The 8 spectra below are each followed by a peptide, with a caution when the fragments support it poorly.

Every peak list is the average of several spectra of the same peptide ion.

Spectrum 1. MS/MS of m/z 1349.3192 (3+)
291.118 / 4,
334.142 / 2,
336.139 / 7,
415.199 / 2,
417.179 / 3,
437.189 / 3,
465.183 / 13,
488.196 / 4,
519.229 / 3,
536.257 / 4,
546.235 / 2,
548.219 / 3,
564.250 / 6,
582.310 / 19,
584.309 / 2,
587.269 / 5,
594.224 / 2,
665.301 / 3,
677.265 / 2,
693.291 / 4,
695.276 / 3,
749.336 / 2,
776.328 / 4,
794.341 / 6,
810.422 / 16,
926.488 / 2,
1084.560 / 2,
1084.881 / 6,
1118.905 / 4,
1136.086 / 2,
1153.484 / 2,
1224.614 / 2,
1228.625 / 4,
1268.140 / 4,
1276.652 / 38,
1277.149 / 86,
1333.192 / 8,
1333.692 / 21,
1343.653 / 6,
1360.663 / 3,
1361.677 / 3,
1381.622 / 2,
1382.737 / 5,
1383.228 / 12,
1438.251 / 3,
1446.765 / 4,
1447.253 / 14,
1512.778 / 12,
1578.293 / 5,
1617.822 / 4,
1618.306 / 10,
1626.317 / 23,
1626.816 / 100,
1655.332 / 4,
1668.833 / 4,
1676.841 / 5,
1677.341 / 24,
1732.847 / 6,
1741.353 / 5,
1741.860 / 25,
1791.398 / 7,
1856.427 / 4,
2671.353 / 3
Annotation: 336.139 b3, 437.189 a4, 465.183 b4, 488.196 internal PMMQ, 536.257 a5, 546.235 b5-H2O, 564.250 b5, 582.310 y4, 587.269 internal PMMQV, 665.301 a6, 693.291 b6, 776.328 b7-H2O, 794.341 b7, 810.422 y6, 1136.086 y19(2+), 1153.484 b10, 1224.614 y10, 1228.625 y22(2+), 1268.140 y23-H2O(2+), 1277.149 y23(2+), 1333.692 y24(2+), 1343.653 prec-NH3(3+), 1361.677 y11, 1383.228 y25(2+), 1438.251 y26-H2O(2+), 1447.253 y26(2+), 1512.778 y27(2+), 1578.293 y28(2+), 1617.822 y29-H2O(2+), 1618.306 y29-NH3(2+), 1626.816 y29(2+), 1668.833 y30-NH3(2+), 1677.341 y30(2+), 1732.847 b32(2+), 1741.860 y31(2+), 1791.398 y32(2+)
Likeliest peptide: GFMEVETPMMQVIPGGASARPFITHHN[Deamidated]ALDLDMYLR (90%)

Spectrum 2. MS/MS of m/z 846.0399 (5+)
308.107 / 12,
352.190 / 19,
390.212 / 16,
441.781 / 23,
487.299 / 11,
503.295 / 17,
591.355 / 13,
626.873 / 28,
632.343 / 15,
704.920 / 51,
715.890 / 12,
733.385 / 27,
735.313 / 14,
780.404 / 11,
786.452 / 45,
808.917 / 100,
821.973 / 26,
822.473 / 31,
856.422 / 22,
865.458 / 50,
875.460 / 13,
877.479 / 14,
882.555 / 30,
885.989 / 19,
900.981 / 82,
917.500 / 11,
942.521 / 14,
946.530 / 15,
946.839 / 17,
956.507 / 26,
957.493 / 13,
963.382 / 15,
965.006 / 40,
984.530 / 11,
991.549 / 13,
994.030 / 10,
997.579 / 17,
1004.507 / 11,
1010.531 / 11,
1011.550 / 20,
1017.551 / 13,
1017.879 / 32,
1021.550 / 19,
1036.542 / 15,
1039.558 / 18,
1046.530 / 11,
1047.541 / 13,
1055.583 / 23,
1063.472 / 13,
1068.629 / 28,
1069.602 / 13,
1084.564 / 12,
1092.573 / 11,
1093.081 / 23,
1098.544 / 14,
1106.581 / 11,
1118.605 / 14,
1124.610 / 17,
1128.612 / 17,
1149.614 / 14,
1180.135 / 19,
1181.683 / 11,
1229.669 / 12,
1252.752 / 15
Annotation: 308.107 b2, 441.781 y9(2+), 487.299 y5, 591.355 y12(2+), 626.873 y13(2+), 704.920 y15(2+), 735.313 b7, 786.452 y16(2+), 821.973 y17(2+), 822.473 y17(2+) 13C, 877.479 y18-NH3(2+), 882.555 y9, 885.989 y18(2+), 997.579 y10, 1017.551 y29(3+), 1017.879 y29(3+) 13C, 1063.472 b10, 1068.629 y11, 1098.544 b20(2+), 1181.683 y12, 1252.752 y13
Likeliest peptide: FC[Carbamidomethyl]GAEGLNN[Deamidated]VITLSTFRNAEFLQAYGVAIADGPLKGLAAR (35%) / FC[Carbamidomethyl]GAEGLNNVITLSTFRN[Deamidated]AEFLQAYGVAIADGPLKGLAAR (30%) / FC[Carbamidomethyl]GAEGLN[Deamidated]NVITLSTFRNAEFLQAYGVAIADGPLKGLAAR (30%)
The site of the modification is ambiguous.

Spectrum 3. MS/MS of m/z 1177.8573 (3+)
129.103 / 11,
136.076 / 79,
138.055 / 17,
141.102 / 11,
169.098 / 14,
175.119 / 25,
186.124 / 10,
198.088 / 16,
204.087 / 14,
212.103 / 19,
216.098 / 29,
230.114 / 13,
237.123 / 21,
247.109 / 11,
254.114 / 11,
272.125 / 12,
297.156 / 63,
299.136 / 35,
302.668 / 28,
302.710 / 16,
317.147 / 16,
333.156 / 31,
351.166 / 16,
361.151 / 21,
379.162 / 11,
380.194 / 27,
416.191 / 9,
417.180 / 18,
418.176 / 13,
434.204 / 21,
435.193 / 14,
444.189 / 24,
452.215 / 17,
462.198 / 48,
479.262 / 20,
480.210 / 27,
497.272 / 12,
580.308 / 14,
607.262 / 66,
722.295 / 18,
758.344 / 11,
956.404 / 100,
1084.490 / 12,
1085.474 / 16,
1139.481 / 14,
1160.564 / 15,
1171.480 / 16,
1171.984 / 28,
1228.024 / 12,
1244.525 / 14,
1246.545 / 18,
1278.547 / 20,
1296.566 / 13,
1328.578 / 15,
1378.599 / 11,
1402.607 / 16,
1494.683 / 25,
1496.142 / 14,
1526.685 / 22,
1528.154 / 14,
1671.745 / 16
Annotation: 136.076 imm Y, 141.102 internal PA-CO, 169.098 internal PA, 175.119 y1, 198.088 b3-H2O, 212.103 internal QT-H2O, 216.098 b3, 230.114 internal QT, 247.109 internal VM[Oxidation], 297.156 internal PAQ, 351.166 a4, 361.151 b4-H2O, 379.162 b4, 452.215 a5, 462.198 b5-H2O, 480.210 b5, 497.272 internal PAQTV, 607.262 y5, 722.295 y6, 758.344 b8-H2O, 956.404 y8, 1084.490 y9, 1085.474 y18(2+), 1139.481 y20-CH4SO(2+), 1171.480 y20(2+), 1171.984 y20(2+) 13C, 1228.024 y21(2+), 1244.525 y10, 1246.545 y22-CH4SO(2+), 1278.547 y22(2+), 1378.599 y24(2+), 1402.607 y12, 1494.683 y27-CH4SO(2+), 1526.685 y27(2+)
Likeliest peptide: GGTYTPAQTVTLGDETYQVM[Oxidation]SAC[Carbamidomethyl]KPHDC[Carbamidomethyl]GSQR (90%)

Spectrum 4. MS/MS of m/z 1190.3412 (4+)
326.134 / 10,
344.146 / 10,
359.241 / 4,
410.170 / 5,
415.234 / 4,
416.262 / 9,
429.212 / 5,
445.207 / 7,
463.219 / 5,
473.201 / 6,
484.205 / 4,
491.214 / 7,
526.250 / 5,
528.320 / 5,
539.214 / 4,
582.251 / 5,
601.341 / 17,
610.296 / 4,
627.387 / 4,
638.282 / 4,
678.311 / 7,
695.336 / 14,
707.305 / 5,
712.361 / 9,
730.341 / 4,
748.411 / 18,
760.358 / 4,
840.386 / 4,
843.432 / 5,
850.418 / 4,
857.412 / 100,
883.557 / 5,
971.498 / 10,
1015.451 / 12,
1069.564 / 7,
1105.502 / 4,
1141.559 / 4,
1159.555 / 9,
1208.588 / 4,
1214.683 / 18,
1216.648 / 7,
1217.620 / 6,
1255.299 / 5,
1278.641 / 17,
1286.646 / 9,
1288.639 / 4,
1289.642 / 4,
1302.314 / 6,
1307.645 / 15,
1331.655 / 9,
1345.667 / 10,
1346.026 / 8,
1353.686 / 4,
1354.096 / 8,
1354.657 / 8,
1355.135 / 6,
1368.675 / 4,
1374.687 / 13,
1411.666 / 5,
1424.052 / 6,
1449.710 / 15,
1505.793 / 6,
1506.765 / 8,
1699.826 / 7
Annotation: 326.134 b3-H2O, 344.146 b3, 463.219 a4, 473.201 b4-H2O, 491.214 b4, 638.282 b5, 707.305 b6-H2O, 883.557 y8, 1214.683 y11, 1288.639 y34(3+), 1307.645 y35(3+), 1449.710 b26-H2O(2+), 1505.793 y13, 1699.826 b30-H2O(2+)
Likeliest peptide: EVDFFSIGTNDLTQYTLAVDRGNDMISHLYQPM[Oxidation]SPSVLNLIK (60%) / something else (40%)

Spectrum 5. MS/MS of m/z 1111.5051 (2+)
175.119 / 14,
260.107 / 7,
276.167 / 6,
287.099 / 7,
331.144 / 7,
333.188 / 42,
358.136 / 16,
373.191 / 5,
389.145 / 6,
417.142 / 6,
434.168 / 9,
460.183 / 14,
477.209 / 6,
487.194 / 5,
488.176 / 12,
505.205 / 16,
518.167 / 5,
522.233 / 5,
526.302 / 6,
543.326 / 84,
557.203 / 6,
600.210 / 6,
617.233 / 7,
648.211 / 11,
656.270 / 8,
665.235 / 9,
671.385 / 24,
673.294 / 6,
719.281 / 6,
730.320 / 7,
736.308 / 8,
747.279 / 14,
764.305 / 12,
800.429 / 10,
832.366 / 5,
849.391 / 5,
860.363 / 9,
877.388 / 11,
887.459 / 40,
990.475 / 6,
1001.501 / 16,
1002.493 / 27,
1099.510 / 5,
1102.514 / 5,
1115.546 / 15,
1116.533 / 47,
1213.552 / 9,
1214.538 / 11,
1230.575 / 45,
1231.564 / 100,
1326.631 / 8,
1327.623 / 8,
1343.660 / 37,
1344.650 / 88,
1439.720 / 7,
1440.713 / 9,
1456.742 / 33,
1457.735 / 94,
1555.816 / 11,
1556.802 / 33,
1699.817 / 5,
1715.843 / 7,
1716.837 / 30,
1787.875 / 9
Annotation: 175.119 y1, 260.107 internal C[Carbamidomethyl]V, 276.167 y2, 331.144 internal AC[Carbamidomethyl]V, 333.188 y3, 373.191 internal C[Carbamidomethyl]VL, 417.142 b4-H2O, 488.176 b5-H2O, 526.302 y5-NH3, 543.326 y5, 648.211 b6-H2O, 671.385 y6, 747.279 b7-H2O, 800.429 y7, 860.363 b8-H2O, 887.459 y8, 1002.493 y9, 1099.510 y10-NH3, 1102.514 prec-H2O(2+), 1116.533 y10, 1213.552 y11-H2O, 1214.538 y11-NH3, 1231.564 y11, 1326.631 y12-H2O, 1327.623 y12-NH3, 1344.650 y12, 1439.720 y13-H2O, 1440.713 y13-NH3, 1457.735 y13, 1556.802 y14, 1699.817 y15-NH3, 1716.837 y15, 1787.875 y16
Likeliest peptide: FDGN[Deamidated]AC[Carbamidomethyl]VLLN[Deamidated]NN[Deamidated]SEQPIGTR (80%) / FDGN[Deamidated]AC[Carbamidomethyl]VLLN[Deamidated]N[Deamidated]NSEQPIGTR (20%)
The site of the modification is ambiguous.

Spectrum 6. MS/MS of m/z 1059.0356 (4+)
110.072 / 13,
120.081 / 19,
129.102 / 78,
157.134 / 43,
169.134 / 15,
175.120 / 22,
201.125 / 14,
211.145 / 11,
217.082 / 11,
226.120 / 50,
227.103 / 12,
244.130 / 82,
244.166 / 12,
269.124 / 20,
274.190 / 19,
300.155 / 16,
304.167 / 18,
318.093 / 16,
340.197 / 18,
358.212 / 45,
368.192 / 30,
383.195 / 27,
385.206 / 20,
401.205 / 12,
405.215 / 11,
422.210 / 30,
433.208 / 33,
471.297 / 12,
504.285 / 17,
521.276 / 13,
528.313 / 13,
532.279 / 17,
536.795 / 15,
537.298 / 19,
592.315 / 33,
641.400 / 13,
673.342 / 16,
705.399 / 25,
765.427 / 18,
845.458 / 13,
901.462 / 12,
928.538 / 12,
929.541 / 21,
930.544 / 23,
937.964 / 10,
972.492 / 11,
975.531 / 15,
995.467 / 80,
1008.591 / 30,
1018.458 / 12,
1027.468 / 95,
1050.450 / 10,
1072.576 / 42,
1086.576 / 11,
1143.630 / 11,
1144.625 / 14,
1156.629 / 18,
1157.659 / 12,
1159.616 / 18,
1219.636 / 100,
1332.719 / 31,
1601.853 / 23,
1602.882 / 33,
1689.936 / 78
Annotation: 110.072 imm H, 120.081 imm F, 129.102 y1-H2O, 226.120 internal APG, 269.124 internal PGN, 304.167 b3, 318.093 internal SDD, 358.212 y3-CH4SO, 368.192 internal PGNV, 383.195 internal DVAP, 385.206 internal GVEV, 405.215 a4, 422.210 y3, 433.208 b4, 471.297 y4-CH4SO, 504.285 a5, 528.313 y5-CH4SO, 532.279 b5, 536.795 y10(2+), 537.298 y10(2+) 13C, 592.315 y5, 641.400 y6-CH4SO, 705.399 y6, 845.458 b8, 975.531 y9, 995.467 y19(2+), 1008.591 y10-CH4SO, 1072.576 y10, 1143.630 y11, 1144.625 y11 13C, 1159.616 b11
Likeliest peptide: FGVEVIAETNVPLDPNVHQAIAMVESDDVAPGNVLGIM[Oxidation]QK (90%)

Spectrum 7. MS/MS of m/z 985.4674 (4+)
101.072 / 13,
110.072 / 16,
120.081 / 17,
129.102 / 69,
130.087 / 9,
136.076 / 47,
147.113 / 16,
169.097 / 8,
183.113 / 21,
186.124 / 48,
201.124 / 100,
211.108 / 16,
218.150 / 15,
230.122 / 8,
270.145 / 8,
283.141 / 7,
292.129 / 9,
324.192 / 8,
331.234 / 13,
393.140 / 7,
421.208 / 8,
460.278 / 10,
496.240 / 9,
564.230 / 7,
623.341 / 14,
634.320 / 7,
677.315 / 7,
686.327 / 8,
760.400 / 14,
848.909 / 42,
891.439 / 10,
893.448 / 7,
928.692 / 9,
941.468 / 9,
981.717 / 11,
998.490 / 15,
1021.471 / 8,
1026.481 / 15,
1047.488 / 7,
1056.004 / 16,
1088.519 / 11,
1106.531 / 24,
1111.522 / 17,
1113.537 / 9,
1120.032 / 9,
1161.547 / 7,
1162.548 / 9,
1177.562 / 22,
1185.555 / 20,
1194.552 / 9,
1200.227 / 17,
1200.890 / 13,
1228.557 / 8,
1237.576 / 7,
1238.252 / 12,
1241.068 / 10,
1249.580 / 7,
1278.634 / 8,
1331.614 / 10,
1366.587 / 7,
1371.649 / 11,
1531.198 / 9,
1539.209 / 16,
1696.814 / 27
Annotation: 101.072 imm Q, 110.072 imm H, 120.081 imm F, 129.102 y1-H2O, 130.087 y1-NH3, 136.076 imm Y, 147.113 y1, 169.097 internal PA, 186.124 internal GK, 201.124 a2, 211.108 b2-H2O, 218.150 y2, 270.145 internal PAT, 292.129 internal YQ, 324.192 b3-H2O, 331.234 y3, 393.140 internal DGYG, 460.278 y4, 496.240 b5-H2O, 623.341 y5, 677.315 b6, 686.327 y12(2+), 760.400 y6, 848.909 y15(2+), 891.439 y7, 941.468 y17(2+), 998.490 y18(2+), 1026.481 y27(3+), 1047.488 y19-NH3(2+), 1056.004 y19(2+), 1088.519 y9-H2O, 1106.531 y9, 1111.522 y20-NH3(2+), 1120.032 y20(2+), 1161.547 y31(3+), 1177.562 y10, 1185.555 y21(2+), 1237.576 y33(3+), 1241.068 y22-NH3(2+), 1249.580 y22(2+), 1278.634 b12, 1371.649 y12, 1539.209 y27(2+), 1696.814 y15
Likeliest peptide: EVIDGYGKPATFYQMQDNGKPVEGHASQMHYELAK (99%)

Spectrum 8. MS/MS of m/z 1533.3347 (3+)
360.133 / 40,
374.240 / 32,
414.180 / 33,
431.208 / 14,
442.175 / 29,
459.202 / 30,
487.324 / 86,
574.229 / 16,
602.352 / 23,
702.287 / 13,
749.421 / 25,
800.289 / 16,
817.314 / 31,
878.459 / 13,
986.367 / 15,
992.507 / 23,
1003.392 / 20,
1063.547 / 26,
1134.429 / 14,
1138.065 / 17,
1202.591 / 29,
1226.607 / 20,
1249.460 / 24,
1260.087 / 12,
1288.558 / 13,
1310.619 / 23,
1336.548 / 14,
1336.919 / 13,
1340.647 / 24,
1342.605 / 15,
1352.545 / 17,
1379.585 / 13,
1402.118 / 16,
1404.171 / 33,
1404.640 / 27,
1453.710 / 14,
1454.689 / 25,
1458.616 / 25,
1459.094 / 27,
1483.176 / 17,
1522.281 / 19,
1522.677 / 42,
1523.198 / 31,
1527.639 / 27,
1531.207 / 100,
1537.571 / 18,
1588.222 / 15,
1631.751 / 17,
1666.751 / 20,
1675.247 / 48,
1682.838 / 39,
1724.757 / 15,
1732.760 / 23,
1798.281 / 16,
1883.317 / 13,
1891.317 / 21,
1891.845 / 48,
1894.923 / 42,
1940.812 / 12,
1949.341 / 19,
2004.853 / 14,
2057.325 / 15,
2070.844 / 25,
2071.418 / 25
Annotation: 360.133 b4, 374.240 y3, 431.208 a5, 442.175 b5-NH3, 459.202 b5, 487.324 y4, 574.229 b6, 602.352 y5, 702.287 b7, 749.421 y6, 800.289 b8-NH3, 817.314 b8, 878.459 y7, 986.367 b9-NH3, 992.507 y8, 1003.392 b9, 1063.547 y9, 1134.429 b10, 1138.065 y19(2+), 1202.591 y20(2+), 1226.607 y10, 1249.460 b11, 1260.087 y21(2+), 1310.619 y22(2+), 1340.647 y11, 1352.545 b24(2+), 1453.710 y12, 1527.639 prec-NH3(3+), 1531.207 y26(2+), 1537.571 b14, 1588.222 y27(2+), 1631.751 y28(2+), 1666.751 y29-NH3(2+), 1675.247 y29(2+), 1682.838 y14, 1732.760 y30(2+), 1798.281 y31(2+), 1891.317 y32(2+), 1891.845 y32(2+) 13C, 1894.923 y16
Likeliest peptide: GGNMVDQDWMDSSNPGTWTDESRHPDTQLNYANEFDLNIK (99%)

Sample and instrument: The sample comes from Escherichia coli. Method used for fragmentation: HCD.